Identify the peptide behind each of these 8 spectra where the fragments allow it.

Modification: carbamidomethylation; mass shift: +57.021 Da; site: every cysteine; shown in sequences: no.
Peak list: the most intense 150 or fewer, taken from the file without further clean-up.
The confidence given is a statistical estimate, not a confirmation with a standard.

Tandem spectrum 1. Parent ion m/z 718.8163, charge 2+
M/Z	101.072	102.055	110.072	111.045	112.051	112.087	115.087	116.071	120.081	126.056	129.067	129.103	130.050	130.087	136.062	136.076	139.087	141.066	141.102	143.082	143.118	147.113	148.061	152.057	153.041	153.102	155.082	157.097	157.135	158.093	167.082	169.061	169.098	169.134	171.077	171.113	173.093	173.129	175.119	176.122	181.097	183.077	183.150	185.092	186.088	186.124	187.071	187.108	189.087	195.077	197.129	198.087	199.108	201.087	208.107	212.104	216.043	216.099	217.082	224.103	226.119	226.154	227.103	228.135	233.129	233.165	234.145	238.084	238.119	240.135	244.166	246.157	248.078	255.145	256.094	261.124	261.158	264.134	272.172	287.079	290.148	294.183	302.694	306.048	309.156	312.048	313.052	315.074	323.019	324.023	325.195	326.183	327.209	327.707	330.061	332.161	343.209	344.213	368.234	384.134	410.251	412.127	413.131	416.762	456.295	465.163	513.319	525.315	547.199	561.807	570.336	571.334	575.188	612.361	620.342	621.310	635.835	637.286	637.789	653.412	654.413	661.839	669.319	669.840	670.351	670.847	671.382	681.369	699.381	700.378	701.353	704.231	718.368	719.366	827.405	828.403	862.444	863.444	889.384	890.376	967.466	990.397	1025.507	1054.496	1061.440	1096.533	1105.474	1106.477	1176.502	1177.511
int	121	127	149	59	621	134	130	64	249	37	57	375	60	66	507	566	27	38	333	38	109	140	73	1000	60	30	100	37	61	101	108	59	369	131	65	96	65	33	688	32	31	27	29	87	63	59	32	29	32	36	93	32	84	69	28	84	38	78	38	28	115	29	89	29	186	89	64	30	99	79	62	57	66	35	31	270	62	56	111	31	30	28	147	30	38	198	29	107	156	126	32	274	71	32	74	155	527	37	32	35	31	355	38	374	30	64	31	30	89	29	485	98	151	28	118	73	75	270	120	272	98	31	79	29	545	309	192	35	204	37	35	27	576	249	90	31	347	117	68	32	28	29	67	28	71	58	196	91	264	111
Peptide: YPAY(+79.97)YEGGIPAR (confidence 0.99)
Share of listed intensity explained: 34%; Order not fixed by the main ion series: none
Matched peaks: 175.119 [y1], 246.157 [y2], 343.209 [y3], 456.295 [y4], 513.319 [y5], 570.336 [y6], 699.381 [y7], 862.444 [y8], 1105.474 [y9], 1176.502 [y10], 637.286 [y11(2+)], 261.124 [b2], 332.161 [b3], 575.188 [b4], 158.093 [y1-17], 325.195 [y3-18], 326.183 [y3-17], 681.369 [y7-18], 233.129 [a2], 547.199 [a4], 228.135 [internal-GGI], 412.127 [internal-PAY(+79.97)], 704.231 [internal-PAY(+79.97)YE], 102.055 [E immonium], 112.087 [R-17 immonium], 136.076 [Y immonium], 216.043 [Y(ph) immonium], 176.122 [y1 M+1], 344.213 [y3 M+1], 413.131 [internal-PAY(+79.97) M+1], 571.334 [y6 M+1], 637.789 [y11(2+) M+1], 700.378 [y7 M+1], 863.444 [y8 M+1], 1106.477 [y9 M+1], 1177.511 [y10 M+1]

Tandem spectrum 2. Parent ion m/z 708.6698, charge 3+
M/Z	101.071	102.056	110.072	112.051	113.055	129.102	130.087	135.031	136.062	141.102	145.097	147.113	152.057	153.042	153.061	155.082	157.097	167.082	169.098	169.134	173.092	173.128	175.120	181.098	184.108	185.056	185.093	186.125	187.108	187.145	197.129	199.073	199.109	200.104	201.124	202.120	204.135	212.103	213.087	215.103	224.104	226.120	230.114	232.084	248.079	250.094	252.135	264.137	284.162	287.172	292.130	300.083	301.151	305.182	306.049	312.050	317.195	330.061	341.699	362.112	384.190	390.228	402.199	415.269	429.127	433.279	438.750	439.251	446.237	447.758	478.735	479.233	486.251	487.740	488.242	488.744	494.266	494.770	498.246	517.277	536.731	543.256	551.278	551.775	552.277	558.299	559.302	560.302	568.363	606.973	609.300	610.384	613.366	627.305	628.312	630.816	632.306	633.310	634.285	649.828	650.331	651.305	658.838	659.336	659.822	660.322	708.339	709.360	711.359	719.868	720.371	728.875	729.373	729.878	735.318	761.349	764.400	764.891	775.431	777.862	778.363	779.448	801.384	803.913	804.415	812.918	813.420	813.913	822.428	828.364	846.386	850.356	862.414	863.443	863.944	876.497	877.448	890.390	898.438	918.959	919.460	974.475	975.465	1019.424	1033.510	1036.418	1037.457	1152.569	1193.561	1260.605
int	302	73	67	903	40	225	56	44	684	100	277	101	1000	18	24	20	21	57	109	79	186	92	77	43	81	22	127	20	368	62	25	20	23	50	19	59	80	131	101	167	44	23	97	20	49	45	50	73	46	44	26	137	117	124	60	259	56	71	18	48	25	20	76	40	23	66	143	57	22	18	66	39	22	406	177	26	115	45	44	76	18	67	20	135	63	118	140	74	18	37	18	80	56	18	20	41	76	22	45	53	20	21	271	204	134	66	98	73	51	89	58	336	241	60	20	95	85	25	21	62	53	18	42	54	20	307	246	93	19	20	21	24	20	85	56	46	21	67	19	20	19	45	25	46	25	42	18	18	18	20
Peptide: TAQTPAPVAESRAS(+79.97)EDKTGK (confidence 0.65); TAQTPAPVAES(+79.97)RASEDKTGK (confidence 0.30)
Same sequence; the site is what is uncertain.
Matched peaks, taking the likeliest candidate: 147.113 [y1], 204.135 [y2], 305.182 [y3], 433.279 [y4], 777.862 [y14(2+)], 651.305 [y18(3+)], 173.092 [b2], 301.151 [b3], 402.199 [b4], 129.102 [y1-18], 130.087 [y1-17], 186.125 [y2-18], 187.108 [y2-17], 287.172 [y3-18], 415.269 [y4-18], 630.816 [y12-98(2+)], 728.875 [y14-98(2+)], 764.400 [y15-98(2+)], 812.918 [y16-98(2+)], 863.443 [y17-98(2+)], 155.082 [b2-18], 384.190 [b4-18], 145.097 [a2], 101.071 [Q immonium], 102.056 [E immonium], 729.373 [y14-98(2+) M+1], 729.878 [y14-98(2+) M+2], 764.891 [y15-98(2+) M+1], 778.363 [y14(2+) M+1], 813.420 [y16-98(2+) M+1], 813.913 [y16-98(2+) M+2], 863.944 [y17-98(2+) M+1]

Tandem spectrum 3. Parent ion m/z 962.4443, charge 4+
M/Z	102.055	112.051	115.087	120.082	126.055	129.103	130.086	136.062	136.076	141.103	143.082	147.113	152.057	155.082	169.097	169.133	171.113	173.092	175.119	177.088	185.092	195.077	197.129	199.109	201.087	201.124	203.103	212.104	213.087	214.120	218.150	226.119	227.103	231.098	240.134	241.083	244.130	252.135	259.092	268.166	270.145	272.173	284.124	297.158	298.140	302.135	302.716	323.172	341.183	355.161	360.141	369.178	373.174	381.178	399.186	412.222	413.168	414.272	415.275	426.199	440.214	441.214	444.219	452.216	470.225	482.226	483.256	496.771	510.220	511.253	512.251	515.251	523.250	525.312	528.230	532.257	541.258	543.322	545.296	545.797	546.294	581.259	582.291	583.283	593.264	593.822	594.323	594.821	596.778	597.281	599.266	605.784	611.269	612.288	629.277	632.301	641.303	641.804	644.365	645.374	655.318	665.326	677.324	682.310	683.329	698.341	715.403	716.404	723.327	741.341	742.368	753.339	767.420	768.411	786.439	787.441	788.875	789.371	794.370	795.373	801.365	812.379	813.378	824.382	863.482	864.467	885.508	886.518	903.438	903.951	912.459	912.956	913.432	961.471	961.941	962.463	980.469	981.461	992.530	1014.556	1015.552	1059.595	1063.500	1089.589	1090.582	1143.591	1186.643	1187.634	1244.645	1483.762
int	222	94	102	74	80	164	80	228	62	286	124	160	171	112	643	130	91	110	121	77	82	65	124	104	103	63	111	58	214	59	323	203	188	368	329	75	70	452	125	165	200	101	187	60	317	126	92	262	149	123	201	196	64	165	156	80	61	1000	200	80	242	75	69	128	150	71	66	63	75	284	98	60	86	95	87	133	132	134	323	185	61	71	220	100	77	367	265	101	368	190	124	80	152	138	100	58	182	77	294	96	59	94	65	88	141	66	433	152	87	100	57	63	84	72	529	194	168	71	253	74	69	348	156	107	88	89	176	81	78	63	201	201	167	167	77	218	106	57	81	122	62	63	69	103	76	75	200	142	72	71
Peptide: unknown

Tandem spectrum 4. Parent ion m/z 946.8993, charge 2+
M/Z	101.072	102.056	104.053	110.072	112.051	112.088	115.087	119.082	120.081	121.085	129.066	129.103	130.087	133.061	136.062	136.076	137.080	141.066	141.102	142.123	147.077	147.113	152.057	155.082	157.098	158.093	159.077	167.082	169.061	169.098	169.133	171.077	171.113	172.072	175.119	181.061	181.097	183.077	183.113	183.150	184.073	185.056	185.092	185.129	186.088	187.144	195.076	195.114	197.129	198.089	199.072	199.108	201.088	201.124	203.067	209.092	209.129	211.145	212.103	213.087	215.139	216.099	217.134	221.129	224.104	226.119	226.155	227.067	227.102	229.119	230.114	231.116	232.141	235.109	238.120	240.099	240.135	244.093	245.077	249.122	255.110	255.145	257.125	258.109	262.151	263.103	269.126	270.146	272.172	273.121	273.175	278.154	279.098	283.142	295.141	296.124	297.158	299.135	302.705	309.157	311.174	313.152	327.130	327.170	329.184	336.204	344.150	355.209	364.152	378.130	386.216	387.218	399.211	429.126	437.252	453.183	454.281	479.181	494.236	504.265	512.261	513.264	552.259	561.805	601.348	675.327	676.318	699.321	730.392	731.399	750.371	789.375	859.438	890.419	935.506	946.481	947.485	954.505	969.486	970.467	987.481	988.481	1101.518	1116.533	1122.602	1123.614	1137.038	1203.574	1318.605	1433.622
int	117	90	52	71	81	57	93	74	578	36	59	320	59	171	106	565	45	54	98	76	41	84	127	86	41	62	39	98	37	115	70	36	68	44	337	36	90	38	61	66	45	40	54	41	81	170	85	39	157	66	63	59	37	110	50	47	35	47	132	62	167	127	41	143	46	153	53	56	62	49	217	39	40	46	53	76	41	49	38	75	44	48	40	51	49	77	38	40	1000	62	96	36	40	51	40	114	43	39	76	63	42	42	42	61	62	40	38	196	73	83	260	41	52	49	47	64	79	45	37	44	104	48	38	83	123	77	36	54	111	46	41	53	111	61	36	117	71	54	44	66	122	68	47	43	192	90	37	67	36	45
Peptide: ITFDDSEQEEFVT(+79.97)PR (confidence 0.99)
Share of listed intensity explained: 32%; Order not fixed by the main ion series: I1-T2, F3-E10
Matched peaks: 175.119 [y1], 272.172 [y2], 453.183 [y3], 552.259 [y4], 699.321 [y5], 215.139 [b2], 158.093 [y1-17], 255.145 [y2-17], 355.209 [y3-98], 454.281 [y4-98], 601.348 [y5-98], 730.392 [y6-98], 859.438 [y7-98], 1116.533 [y9-98], 1203.574 [y10-98], 1433.622 [y12-98], 197.129 [b2-18], 187.144 [a2], 364.152 [internal-TFD], 378.130 [internal-FDD], 479.181 [internal-TFDD], 101.072 [Q immonium], 102.056 [E immonium], 112.088 [R-17 immonium], 120.081 [F immonium], 121.085 [F immonium M+1], 273.175 [y2 M+1], 731.399 [y6-98 M+1]

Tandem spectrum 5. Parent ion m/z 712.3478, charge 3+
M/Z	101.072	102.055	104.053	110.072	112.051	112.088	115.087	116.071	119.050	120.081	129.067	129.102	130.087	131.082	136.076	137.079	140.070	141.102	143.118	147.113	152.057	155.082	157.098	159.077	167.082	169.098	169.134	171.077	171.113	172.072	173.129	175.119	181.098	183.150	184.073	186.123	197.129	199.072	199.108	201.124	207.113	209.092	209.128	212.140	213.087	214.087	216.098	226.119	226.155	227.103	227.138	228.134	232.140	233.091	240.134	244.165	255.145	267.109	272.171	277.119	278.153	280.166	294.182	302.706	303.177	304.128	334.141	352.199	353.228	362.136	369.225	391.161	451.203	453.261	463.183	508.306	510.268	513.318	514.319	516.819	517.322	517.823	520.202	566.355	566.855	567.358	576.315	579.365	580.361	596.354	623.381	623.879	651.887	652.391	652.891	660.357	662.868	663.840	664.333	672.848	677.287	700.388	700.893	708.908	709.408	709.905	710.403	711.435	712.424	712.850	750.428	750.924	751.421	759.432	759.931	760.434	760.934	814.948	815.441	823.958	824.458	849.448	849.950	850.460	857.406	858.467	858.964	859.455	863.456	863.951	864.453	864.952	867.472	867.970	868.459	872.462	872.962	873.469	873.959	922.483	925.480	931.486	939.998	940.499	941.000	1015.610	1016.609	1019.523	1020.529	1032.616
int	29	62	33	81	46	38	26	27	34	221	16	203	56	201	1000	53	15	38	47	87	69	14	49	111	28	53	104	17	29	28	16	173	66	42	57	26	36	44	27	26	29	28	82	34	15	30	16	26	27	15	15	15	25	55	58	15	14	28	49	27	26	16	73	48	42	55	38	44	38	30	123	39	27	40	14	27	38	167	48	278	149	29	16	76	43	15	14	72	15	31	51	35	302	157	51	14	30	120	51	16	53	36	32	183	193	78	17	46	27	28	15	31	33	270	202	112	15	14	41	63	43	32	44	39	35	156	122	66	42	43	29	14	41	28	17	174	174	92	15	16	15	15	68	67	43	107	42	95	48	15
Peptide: SAYS(+79.97)ETNGNVPSLRPLPPR (confidence 0.95)
Share of listed intensity explained: 57%; Order not fixed by the main ion series: S1-A2, Y3-S4, P11-R14, P15-L16
Matched peaks: 175.119 [y1], 272.171 [y2], 369.225 [y3], 579.365 [y5], 516.819 [y9(2+)], 566.355 [y10(2+)], 623.381 [y11(2+)], 651.887 [y12(2+)], 708.908 [y13(2+)], 759.432 [y14(2+)], 823.958 [y15(2+)], 159.077 [b2], 255.145 [y2-17], 352.199 [y3-17], 1015.610 [y9-17], 508.306 [y9-17(2+)], 700.388 [y13-17(2+)], 750.428 [y14-18(2+)], 750.924 [y14-17(2+)], 814.948 [y15-18(2+)], 815.441 [y15-17(2+)], 858.467 [y16-98(2+)], 939.998 [y17-98(2+)], 304.128 [b3-18], 391.161 [b4-98], 520.202 [b5-98], 131.082 [a2], 169.134 [internal-VP-28], 172.072 [internal-NG], 173.129 [internal-SL-28], 197.129 [internal-VP], 201.124 [internal-SL], 216.098 [internal-TN], 102.055 [E immonium], 112.088 [R-17 immonium], 136.076 [Y immonium], 137.079 [Y immonium M+1], 517.322 [y9(2+) M+1], 517.823 [y9(2+) M+2], 566.855 [y10(2+) M+1], 567.358 [y10(2+) M+2], 580.361 [y5 M+1], 623.879 [y11(2+) M+1], 652.391 [y12(2+) M+1], 652.891 [y12(2+) M+2], 700.893 [y13-17(2+) M+1], 709.408 [y13(2+) M+1], 709.905 [y13(2+) M+2], 710.403 [y13(2+) M+3], 751.421 [y14-17(2+) M+1], 759.931 [y14(2+) M+1], 760.434 [y14(2+) M+2], 760.934 [y14(2+) M+3], 824.458 [y15(2+) M+1], 858.964 [y16-98(2+) M+1], 859.455 [y16-98(2+) M+2], 940.499 [y17-98(2+) M+1], 941.000 [y17-98(2+) M+2], 1016.609 [y9-17 M+1]

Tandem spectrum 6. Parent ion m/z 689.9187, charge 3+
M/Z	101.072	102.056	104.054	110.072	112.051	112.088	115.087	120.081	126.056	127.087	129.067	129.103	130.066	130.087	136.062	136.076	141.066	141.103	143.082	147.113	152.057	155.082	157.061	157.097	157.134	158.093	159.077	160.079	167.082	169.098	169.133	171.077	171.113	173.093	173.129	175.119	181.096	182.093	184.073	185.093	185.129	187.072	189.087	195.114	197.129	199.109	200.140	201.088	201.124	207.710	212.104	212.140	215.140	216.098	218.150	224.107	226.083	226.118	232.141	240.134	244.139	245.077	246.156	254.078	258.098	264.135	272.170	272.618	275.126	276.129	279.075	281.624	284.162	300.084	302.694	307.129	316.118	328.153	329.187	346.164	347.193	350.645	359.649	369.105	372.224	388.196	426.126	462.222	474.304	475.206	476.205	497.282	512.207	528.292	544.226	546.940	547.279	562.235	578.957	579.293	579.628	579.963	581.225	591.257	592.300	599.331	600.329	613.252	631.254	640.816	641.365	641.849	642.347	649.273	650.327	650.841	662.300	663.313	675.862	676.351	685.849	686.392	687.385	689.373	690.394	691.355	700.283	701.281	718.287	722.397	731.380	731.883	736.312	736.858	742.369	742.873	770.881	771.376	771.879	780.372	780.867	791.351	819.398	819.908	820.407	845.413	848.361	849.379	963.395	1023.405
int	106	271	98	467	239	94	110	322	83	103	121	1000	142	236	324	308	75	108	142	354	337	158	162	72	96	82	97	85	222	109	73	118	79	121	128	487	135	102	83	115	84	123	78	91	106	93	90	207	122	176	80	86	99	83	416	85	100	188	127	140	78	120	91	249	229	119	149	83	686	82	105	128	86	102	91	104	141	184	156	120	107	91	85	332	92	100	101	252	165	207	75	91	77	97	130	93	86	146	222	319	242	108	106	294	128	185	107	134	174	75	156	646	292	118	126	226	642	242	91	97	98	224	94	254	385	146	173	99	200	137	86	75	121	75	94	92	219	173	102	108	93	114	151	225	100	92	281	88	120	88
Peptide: HHAESSSS(+79.97)SDDGEAEDEAK (confidence 0.45); HHAESSSSS(+79.97)DDGEAEDEAK (confidence 0.40); HHAESSS(+79.97)SSDDGEAEDEAK (confidence 0.10)
Same sequence; the site is what is uncertain.
Matched peaks, taking the likeliest candidate: 147.113 [y1], 218.150 [y2], 347.193 [y3], 462.222 [y4], 591.257 [y5], 662.300 [y6], 791.351 [y7], 848.361 [y8], 963.395 [y9], 275.126 [b2], 346.164 [b3], 475.206 [b4], 562.235 [b5], 281.624 [b5(2+)], 649.273 [b6], 736.312 [b7], 129.103 [y1-18], 130.087 [y1-17], 200.140 [y2-18], 201.124 [y2-17], 329.187 [y3-18], 328.153 [b3-18], 544.226 [b5-18], 272.618 [b5-18(2+)], 631.254 [b6-18], 718.287 [b7-18], 359.649 [b7-18(2+)], 316.118 [internal-AED], 102.056 [E immonium], 110.072 [H immonium], 276.129 [b2 M+1], 476.205 [b4 M+1], 663.313 [y6 M+1], 849.379 [y8 M+1]

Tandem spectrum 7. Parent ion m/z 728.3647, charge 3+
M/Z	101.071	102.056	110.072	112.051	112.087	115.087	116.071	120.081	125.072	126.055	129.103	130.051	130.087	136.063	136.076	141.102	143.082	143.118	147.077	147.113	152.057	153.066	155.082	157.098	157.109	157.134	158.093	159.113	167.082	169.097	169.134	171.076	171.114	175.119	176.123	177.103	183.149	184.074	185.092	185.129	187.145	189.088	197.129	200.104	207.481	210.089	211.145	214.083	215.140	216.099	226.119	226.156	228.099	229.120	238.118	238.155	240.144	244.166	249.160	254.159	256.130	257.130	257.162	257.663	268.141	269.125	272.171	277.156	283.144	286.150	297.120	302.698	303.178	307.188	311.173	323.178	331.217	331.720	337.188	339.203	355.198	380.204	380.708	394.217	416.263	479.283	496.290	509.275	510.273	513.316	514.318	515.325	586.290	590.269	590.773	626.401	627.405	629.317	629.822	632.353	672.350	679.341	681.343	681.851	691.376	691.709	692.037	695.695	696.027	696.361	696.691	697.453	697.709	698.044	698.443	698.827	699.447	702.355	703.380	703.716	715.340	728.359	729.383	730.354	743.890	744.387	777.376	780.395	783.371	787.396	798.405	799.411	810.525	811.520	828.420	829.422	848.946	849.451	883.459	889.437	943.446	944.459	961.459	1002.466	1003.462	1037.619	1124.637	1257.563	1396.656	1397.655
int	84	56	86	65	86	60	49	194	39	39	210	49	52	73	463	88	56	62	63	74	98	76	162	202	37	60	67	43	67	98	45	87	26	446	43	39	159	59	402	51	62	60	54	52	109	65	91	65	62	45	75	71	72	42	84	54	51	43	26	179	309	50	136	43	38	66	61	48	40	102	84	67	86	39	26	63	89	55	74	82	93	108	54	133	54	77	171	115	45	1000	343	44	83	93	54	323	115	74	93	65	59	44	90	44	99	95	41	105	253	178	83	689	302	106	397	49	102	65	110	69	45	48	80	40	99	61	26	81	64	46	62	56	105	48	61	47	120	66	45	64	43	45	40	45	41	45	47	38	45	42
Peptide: SPAPGVTSTYSGS(+79.97)TIALPIQR (confidence 0.70); SPAPGVTSTYS(+79.97)GSTIALPIQR (confidence 0.20)
Same sequence; the site is what is uncertain.
Matched peaks, taking the likeliest candidate: 175.119 [y1], 303.178 [y2], 416.263 [y3], 513.316 [y4], 257.162 [y4(2+)], 626.401 [y5], 810.525 [y7], 787.396 [y14(2+)], 185.092 [b2], 256.130 [b3], 509.275 [b6], 798.405 [b9], 961.459 [b10], 157.109 [y1-18], 158.093 [y1-17], 286.150 [y2-17], 496.290 [y4-17], 1037.619 [y10-98], 1124.637 [y11-98], 167.082 [b2-18], 238.118 [b3-18], 679.341 [b8-18], 780.395 [b9-18], 943.446 [b10-18], 157.098 [a2], 728.359 [precursor(3+)], 141.102 [internal-PA-28], 155.082 [internal-PG], 157.134 [internal-IA-28], 169.097 [internal-PA], 171.076 [internal-TS-18], 183.149 [internal-LP-28], 185.129 [internal-IA], 187.145 [internal-TI-28], 189.088 [internal-TS], 197.129 [internal-TI-18], 211.145 [internal-LP], 215.140 [internal-TI], 226.119 [internal-APG], 323.178 [internal-PAPG], 339.203 [internal-PIQ], 355.198 [internal-PGVT], 101.071 [Q immonium], 112.087 [R-17 immonium], 136.076 [Y immonium], 176.123 [y1 M+1], 257.130 [b3 M+1], 257.663 [y4(2+) M+1], 510.273 [b6 M+1], 514.318 [y4 M+1], 515.325 [y4 M+2], 627.405 [y5 M+1], 799.411 [b9 M+1], 811.520 [y7 M+1], 944.459 [b10-18 M+1]

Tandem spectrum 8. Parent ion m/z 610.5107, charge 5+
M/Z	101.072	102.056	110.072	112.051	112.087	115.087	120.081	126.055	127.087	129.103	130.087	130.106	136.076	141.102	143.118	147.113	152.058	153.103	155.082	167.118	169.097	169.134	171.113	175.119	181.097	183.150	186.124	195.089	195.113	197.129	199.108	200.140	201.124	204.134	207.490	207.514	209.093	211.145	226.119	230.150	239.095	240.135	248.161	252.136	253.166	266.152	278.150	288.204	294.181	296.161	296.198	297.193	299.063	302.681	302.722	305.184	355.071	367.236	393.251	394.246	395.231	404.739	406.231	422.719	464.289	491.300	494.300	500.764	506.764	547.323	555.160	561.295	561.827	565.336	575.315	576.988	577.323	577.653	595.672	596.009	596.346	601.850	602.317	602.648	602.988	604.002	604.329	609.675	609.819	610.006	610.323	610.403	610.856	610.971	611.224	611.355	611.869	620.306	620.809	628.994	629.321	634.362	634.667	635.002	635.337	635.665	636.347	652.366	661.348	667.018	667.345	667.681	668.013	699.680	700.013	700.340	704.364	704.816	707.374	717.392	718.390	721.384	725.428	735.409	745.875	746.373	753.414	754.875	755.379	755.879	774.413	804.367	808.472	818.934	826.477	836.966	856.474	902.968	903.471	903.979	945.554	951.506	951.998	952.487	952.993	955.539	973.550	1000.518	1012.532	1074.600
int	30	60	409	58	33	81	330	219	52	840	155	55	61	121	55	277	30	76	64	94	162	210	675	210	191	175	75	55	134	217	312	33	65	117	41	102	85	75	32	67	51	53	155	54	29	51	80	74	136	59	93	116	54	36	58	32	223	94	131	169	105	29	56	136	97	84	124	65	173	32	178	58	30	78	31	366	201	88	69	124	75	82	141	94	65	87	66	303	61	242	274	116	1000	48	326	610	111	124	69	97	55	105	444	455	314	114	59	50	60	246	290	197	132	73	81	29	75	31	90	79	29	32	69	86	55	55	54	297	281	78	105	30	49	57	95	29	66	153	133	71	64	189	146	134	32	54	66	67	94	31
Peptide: unassigned

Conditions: Sample: Neurospora crassa. Instrument | Q Exactive.